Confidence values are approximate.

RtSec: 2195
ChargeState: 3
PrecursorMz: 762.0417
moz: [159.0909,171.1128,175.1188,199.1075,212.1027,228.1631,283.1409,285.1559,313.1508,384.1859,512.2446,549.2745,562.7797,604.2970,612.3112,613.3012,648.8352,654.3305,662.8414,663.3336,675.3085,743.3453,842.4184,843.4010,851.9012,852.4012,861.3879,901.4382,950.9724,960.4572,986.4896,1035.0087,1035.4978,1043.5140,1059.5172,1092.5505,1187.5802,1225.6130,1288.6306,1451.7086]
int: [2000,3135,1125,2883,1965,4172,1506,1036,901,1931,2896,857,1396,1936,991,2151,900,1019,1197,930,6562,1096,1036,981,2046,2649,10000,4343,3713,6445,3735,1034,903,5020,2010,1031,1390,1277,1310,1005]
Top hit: TPNAVVGH(cam)YTQVVWYSSYR - likely, 70%
Precursor neutral mass: 2283.103 Da
Peak assignments: [(861.3879, "y6"), (675.3085, "y5"), (960.4572, "y7"), (1043.5140, "y17++"), (901.4382, "y14++"), (986.4896, "y16++"), (950.9724, "y15++"), (171.1128, "a2"), (512.2446, "y4"), (199.1075, "b2"), (852.4012, "y13++ isotope"), (613.3012, "b11++"), (851.9012, "y13++"), (1059.5172, "y8"), (159.0909, "immonium W"), (212.1027, "int PN"), (604.2970, "b11-H2O++"), (384.1859, "b4"), (283.1409, "int PNA"), (1187.5802, "y9"), (1288.6306, "y10"), (1225.6130, "b11"), (662.8414, "b12++"), (175.1188, "y1"), (285.1559, "a3"), (1035.0087, "y17-NH3++"), (654.3305, "b12-NH3++"), (1451.7086, "y11"), (843.4010, "y13-NH3++"), (313.1508, "b3"), (549.2745, "b10++")]

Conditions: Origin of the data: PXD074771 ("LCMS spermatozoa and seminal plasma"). Origin (species): Equus caballus. Paired proteomic comparison of seminal plasma and spermatozoa fractions obtained from the same ejaculates of adult stallions. The aim is to compare abundance-based functional specialization between the two semen compartments. Protease: trypsin. These are HCD spectra acquired on Q Exactive HF.